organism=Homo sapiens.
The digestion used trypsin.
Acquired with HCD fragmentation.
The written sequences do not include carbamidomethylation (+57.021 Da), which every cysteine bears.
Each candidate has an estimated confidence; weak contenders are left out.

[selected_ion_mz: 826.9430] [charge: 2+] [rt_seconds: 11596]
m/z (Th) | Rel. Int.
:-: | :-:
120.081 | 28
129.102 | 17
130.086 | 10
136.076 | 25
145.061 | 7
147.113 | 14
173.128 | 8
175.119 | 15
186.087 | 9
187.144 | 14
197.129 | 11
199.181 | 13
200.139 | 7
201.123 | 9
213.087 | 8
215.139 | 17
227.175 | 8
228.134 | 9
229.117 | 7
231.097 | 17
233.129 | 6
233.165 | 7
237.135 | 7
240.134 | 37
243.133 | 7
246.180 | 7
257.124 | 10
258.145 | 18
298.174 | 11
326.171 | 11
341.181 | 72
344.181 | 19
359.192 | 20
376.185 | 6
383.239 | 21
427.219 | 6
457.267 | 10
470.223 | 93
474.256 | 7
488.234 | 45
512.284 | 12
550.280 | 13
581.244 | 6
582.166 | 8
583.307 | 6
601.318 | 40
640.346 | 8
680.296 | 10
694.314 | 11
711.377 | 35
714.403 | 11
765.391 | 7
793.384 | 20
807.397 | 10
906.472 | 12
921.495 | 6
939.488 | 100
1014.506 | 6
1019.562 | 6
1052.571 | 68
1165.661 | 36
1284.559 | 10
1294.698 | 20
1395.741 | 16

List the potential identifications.
(carb)-TLTELILDAQEHVK (confident)

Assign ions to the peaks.
y1+ = 147.11 | y2+ = 246.18 | y3+ = 383.24 | y4+ = 512.28 | y5+ = 640.35 | y6+ = 711.38 | y8+ = 939.49 | y9+ = 1052.57 | y10+ = 1165.66 | y11+ = 1294.70 | y12+ = 1395.74 | b1+ = 145.06 | b2+ = 258.15 | b3+ = 359.19 | b4+ = 488.23 | b5+ = 601.32 | b6+ = 714.40 | y1-H2O+ = 129.10 | y1-NH3+ = 130.09 | b2-H2O+ = 240.13 | b3-H2O+ = 341.18 | b4-H2O+ = 470.22 | b5-H2O+ = 583.31 | int(LT-CO) = 187.14 | int(LT-H2O) = 197.13 | int(LI-CO) = 199.18 | int(LD-CO) = 201.12 | int(TE-H2O) = 213.09 | int(LT) = 215.14 | int(LI) = 227.18 | int(LD) = 229.12 | int(TE) = 231.10 | int(HV) = 237.14 | int(EL) = 243.13 | int(LTE-H2O) = 326.17 | int(LTE) = 344.18 | int(LTEL) = 457.27

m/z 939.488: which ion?
The m/z 939.488 peak is y8+, meaning the last 8 residues (LDAQEHVK), charge 1+.

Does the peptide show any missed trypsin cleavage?
No missed sites.

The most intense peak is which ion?
The annotation at m/z 939.488 is y8+, which stands for the last 8 residues (LDAQEHVK), charge 1+.

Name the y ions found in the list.
y1, y2, y3, y4, y5, y6, y8, y9, y10, y11 and y12.